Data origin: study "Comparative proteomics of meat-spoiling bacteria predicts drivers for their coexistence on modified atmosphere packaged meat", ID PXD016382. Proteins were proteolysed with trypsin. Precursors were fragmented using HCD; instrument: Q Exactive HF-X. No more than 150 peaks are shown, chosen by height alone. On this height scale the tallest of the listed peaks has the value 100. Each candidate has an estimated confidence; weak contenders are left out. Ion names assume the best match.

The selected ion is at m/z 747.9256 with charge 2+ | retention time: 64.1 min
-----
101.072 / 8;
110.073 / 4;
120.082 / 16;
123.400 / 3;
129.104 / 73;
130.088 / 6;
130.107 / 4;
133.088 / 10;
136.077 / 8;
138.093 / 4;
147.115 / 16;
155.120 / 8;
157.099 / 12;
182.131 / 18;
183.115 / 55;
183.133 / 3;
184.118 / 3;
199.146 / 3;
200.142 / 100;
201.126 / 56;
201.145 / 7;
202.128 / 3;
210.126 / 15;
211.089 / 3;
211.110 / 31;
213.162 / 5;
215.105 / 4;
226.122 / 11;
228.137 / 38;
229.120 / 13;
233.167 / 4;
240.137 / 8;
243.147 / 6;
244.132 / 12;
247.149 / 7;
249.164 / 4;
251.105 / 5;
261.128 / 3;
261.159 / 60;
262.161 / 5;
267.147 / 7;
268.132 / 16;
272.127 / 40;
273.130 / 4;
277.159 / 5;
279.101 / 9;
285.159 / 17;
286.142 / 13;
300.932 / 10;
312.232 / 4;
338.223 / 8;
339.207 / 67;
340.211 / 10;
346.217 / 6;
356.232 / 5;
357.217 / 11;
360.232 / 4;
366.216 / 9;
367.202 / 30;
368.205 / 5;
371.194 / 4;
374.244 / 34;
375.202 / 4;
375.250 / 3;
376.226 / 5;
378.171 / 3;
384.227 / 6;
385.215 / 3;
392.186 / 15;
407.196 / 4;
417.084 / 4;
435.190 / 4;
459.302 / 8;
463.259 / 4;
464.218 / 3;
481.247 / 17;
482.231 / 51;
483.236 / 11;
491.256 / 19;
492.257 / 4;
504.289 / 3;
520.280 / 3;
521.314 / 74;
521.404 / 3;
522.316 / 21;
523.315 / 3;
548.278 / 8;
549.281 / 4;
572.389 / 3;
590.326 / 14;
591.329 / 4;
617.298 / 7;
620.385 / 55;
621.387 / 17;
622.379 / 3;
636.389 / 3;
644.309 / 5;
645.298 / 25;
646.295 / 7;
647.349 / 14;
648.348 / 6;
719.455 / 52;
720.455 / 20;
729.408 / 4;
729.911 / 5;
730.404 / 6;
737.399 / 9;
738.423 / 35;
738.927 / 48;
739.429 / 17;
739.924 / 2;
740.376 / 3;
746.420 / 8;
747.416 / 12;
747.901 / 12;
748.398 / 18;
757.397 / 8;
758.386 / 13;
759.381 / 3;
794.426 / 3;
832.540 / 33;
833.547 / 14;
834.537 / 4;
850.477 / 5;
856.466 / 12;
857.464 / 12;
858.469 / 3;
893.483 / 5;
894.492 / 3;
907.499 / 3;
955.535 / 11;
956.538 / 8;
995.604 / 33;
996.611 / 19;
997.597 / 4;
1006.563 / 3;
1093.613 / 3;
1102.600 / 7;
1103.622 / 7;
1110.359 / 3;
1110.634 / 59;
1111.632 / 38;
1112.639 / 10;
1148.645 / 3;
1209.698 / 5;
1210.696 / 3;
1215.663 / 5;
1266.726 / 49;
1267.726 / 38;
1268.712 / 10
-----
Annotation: 147.115 y1 +K; 261.159 y2 +N; 374.244 y3 +L; 521.314 y4 +F; 620.385 y5 +V; 719.455 y6 +V; 360.232 y6++; 832.540 y7 +L; 995.604 y8 +Y; 1110.634 y9 +D; 1209.698 y10 +V; 1266.726 y11 +G; 228.137 b2 +QV; 285.159 b3 +G; 384.227 b4 +V; 129.104 y1-H2O; 130.088 y1-NH3; 243.147 y2-H2O; 244.132 y2-NH3; 356.232 y3-H2O; 357.217 y3-NH3; 504.289 y4-NH3; 1093.613 y9-NH3; 210.126 b2-H2O; 211.110 b2-NH3; 267.147 b3-H2O; 268.132 b3-NH3; 366.216 b4-H2O; 367.202 b4-NH3; 481.247 b5-H2O; 482.231 b5-NH3; 644.309 b6-H2O; 645.298 b6-NH3; 757.397 b7-H2O; 758.386 b7-NH3; 856.466 b8-H2O; 955.535 b9-H2O; 1102.600 b10-H2O; 101.072 a1; 200.142 a2; 738.423 p-H2O++; 157.099 internal VG; 199.146 internal VV; 213.162 internal LV; 215.105 internal VD; 247.149 internal VF; 249.164 internal YL-CO; 251.105 internal DY-CO; 272.127 internal GVD; 277.159 internal YL; 279.101 internal DY; 312.232 internal LVV; 346.217 internal VVF; 371.194 internal VGVD; 376.226 internal YLV; 378.171 internal VDY; 392.186 internal DYL; 435.190 internal GVDY; 459.302 internal LVVF; 491.256 internal VDYL; 120.082 imm(F); 136.077 imm(Y); 130.107 y1-H2O 13C; 201.145 a2 13C; 262.161 y2 13C; 273.130 internal GVD 13C; 368.205 b4-NH3 13C; 375.250 y3 13C; 483.236 b5-NH3 13C; 492.257 internal VDYL 13C; 522.316 y4 13C; 523.315 y4 13C2; 621.387 y5 13C; 646.295 b6-NH3 13C; 720.455 y6 13C; 738.927 p-H2O++ 13C; 739.429 p-H2O++ 13C2; 739.924 p-H2O++ 13C3; 833.547 y7 13C; 857.464 b8-H2O 13C; 858.469 b8-H2O 13C2; 956.538 b9-H2O 13C; 996.611 y8 13C; 1111.632 y9 13C; 1112.639 y9 13C2; 1210.696 y10 13C; 1267.726 y11 13C
Sequence: QVGVDYLVVFLNK selected as M+1
Match confidence: 90%
Lower-ranked matches: none in contention
Modified residues: none | Chemical formula: C71H112N16O19 | Monoisotopic mass: 1492.8290 Da | Cleavages seen: 11 of 12 | Order taken from the database: Q1-V2